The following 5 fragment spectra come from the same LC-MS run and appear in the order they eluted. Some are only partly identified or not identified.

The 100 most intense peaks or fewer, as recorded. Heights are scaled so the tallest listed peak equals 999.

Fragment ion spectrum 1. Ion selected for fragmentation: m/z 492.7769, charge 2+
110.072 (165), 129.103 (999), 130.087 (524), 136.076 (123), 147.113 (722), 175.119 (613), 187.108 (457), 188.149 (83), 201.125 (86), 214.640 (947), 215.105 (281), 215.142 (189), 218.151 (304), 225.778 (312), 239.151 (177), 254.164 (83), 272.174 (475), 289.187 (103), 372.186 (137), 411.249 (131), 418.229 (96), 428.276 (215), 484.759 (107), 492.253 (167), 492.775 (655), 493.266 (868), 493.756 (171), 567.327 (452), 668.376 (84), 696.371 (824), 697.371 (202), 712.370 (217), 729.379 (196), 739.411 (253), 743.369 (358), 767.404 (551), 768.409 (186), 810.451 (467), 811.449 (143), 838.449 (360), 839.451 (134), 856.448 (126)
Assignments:
129.103 y1-H2O
130.087 y1-NH3
147.113 y1
201.125 y2-NH3
218.151 y2
239.151 b2-NH3
289.187 y3
418.229 y4
567.327 b5
668.376 a6
696.371 b6
697.371 b6 iso1
729.379 y7
739.411 a7
767.404 b7
768.409 b7 iso1
810.451 a8
811.449 a8 iso1
838.449 b8
839.451 b8 iso1
Likeliest peptide: VRVPDEAAK
Match confidence: fairly high
Other possibilities: none

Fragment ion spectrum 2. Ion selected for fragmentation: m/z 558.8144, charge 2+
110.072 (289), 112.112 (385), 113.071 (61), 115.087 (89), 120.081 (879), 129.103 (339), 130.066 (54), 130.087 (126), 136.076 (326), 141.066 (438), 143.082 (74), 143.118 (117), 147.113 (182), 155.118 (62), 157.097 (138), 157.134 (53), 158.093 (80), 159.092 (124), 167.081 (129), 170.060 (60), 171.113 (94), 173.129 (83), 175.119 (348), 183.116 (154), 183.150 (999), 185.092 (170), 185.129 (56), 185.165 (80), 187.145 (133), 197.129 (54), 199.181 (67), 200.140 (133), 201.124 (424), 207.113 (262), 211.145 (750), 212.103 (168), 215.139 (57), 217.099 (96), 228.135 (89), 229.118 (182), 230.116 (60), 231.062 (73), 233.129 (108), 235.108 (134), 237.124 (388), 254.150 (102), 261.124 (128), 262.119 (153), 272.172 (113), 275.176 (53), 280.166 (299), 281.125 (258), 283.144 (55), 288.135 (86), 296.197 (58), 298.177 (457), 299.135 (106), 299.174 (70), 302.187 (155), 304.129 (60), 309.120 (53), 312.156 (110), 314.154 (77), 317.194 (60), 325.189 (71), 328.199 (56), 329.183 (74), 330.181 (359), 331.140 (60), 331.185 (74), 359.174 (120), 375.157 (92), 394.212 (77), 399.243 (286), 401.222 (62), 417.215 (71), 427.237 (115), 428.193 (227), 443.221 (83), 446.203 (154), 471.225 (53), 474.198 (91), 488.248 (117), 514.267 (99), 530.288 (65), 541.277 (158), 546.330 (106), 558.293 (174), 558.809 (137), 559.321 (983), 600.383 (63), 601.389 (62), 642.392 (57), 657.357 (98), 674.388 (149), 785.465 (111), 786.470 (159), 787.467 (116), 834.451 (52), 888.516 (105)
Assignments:
129.103 y1-H2O
130.087 y1-NH3
147.113 y1
200.140 y2-H2O
201.124 a2
229.118 b2
312.156 b3-H2O
328.199 y3-H2O
329.183 y3-NH3
546.330 y5
657.357 y6-NH3
674.388 y6
888.516 y8
Likeliest peptide: DLTIQSLQAK
Match confidence: fairly high
Other possibilities: none

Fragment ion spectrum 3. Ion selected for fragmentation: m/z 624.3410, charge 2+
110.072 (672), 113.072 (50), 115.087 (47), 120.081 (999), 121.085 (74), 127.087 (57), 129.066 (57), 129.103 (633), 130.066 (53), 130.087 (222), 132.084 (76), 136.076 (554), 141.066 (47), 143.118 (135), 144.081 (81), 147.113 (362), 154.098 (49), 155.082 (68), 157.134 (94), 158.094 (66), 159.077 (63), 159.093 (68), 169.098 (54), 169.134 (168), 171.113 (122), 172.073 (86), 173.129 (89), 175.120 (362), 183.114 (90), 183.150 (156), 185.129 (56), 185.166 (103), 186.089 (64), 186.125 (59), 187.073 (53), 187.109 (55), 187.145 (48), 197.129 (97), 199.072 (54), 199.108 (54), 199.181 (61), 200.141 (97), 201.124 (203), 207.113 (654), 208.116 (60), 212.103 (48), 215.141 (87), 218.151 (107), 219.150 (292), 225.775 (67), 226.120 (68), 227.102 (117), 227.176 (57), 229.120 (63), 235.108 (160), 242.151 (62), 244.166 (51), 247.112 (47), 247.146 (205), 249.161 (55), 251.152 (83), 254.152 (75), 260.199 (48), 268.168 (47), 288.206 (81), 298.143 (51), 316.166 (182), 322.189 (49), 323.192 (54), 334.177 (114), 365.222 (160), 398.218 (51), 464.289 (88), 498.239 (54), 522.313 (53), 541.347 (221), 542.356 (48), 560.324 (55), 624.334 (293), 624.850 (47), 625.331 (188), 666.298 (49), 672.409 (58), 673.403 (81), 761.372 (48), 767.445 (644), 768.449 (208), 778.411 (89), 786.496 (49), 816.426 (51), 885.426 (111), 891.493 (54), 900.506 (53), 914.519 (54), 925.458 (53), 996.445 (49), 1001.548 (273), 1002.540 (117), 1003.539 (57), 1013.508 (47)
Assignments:
120.081 imm. F
121.085 imm. F iso1
158.094 y1-NH3
175.120 y1
219.150 a2
247.146 b2
316.166 b3-H2O
334.177 b3
541.347 y5
767.445 y7
768.449 y7 iso1
914.519 y8
1001.548 y9
Likeliest peptide: VFSFPEPVVAR
Match confidence: medium
Other possibilities: none

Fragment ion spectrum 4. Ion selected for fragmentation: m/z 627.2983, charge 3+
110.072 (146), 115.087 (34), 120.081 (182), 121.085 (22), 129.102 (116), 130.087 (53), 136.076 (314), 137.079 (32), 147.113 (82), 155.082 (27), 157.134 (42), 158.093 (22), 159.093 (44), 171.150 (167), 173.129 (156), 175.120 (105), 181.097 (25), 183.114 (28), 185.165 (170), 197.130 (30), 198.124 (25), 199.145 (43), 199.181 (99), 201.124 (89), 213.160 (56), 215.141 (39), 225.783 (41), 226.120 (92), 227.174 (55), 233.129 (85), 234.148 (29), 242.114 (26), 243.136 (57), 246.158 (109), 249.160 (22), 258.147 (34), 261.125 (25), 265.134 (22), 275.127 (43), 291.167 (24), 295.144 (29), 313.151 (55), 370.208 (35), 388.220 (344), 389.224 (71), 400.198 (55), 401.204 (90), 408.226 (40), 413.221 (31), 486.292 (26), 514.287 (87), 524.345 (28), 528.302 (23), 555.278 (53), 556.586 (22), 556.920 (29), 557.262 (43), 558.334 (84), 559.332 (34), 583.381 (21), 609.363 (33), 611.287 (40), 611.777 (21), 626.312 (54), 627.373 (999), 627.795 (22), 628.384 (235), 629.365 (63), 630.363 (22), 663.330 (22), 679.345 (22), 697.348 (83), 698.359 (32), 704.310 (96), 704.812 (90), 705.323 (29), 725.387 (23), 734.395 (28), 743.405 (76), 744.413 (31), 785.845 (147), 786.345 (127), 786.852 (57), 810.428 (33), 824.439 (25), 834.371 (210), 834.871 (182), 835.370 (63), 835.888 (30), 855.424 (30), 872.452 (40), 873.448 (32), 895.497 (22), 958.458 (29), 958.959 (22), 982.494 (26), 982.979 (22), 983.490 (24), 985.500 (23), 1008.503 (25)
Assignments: no assignments
Likeliest peptide: unassigned

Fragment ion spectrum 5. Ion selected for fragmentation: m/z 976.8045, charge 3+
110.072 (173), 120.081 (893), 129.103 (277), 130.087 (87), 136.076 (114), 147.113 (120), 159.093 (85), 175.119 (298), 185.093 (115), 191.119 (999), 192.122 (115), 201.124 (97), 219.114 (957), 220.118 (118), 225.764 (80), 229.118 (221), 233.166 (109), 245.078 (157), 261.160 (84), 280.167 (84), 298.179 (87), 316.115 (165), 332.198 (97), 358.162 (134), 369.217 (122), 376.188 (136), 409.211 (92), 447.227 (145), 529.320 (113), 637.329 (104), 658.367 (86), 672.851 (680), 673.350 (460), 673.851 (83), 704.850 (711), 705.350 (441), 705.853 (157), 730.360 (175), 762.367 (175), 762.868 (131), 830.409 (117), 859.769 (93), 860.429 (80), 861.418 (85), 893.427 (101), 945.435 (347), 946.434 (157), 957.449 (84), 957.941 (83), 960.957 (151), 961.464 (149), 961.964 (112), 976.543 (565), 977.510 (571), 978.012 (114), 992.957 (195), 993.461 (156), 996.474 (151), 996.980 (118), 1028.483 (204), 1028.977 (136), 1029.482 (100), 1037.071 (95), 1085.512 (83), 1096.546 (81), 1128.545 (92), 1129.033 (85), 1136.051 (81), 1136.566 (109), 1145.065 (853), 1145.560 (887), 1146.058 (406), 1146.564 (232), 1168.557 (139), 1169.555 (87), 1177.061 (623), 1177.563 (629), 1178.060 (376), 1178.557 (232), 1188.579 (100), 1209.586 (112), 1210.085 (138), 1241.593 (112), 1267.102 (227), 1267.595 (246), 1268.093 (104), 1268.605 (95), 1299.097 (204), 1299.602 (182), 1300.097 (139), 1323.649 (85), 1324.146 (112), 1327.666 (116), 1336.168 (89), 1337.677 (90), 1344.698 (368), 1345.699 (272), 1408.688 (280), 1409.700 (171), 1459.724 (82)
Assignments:
120.081 imm. F
136.076 imm. Y
175.119 y1
185.093 internal PS
191.119 a2
192.122 a2 iso1
201.124 internal SL
219.114 b2
220.118 b2 iso1
229.118 internal LD
233.166 internal FL-CO
245.078 internal DE
261.160 internal FL
280.167 internal PSL-H2O
298.179 internal PSL
332.198 b3
358.162 internal LDE
369.217 internal PSLA
376.188 internal FLD
447.227 b4
529.320 y4
658.367 y5
672.851 y11-CH4SO 2+
673.350 y11-CH4SO 2+ iso1
673.851 y11-CH4SO 2+ iso2
704.850 y11 2+
705.350 y11 2+ iso1
705.853 y11 2+ iso2
730.360 y12-CH4SO 2+
762.367 y12 2+
762.868 y12 2+ iso1
861.418 y14-CH4SO 2+
893.427 y14 2+
957.449 y15 2+
960.957 y16-CH4SO 2+
961.464 y16-CH4SO 2+ iso1
961.964 y16-CH4SO 2+ iso2
992.957 y16 2+
993.461 y16 2+ iso1
996.474 y17-CH4SO 2+
996.980 y17-CH4SO 2+ iso1
1028.483 y17 2+
1028.977 y17 2+ iso1
1029.482 y17 2+ iso2
1128.545 y19 2+
1145.065 y20-CH4SO 2+
1145.560 y20-CH4SO 2+ iso1
1146.058 y20-CH4SO 2+ iso2
1146.564 y20-CH4SO 2+ iso3
1168.557 y20-NH3 2+
1177.061 y20 2+
1177.563 y20 2+ iso1
1178.060 y20 2+ iso2
1178.557 y20 2+ iso3
1209.586 y21-CH4SO 2+
1210.085 y21-CH4SO 2+ iso1
1241.593 y21 2+
1267.102 y22-CH4SO 2+
1267.595 y22-CH4SO 2+ iso1
1268.093 y22-CH4SO 2+ iso2
1268.605 y22-CH4SO 2+ iso3
1299.097 y22 2+
1299.602 y22 2+ iso1
1300.097 y22 2+ iso2
1344.698 y11-CH4SO
1345.699 y11-CH4SO iso1
1408.688 y11
1409.700 y11 iso1
1459.724 y12-CH4SO
Likeliest peptide: AFLDEPSLAAQFDDPTM[Oxidation]LYEEPTRR
Match confidence: fairly high
Other possibilities: none

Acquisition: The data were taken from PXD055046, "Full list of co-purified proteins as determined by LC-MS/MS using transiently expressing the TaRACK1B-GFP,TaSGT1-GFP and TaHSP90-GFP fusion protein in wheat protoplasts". Organism(s): Triticum aestivum. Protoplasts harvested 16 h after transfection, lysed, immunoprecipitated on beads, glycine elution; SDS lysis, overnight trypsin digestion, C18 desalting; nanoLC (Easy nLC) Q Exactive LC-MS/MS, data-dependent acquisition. Sample details: material: protoplasts; genotype: transient expression of TaSGT1-GFP; treatment: bait TaSGT1-GFP; time: 16 h after transfection; extract: immunoprecipitation eluate. The proteins had been digested by trypsin. Fragmentation mode: HCD.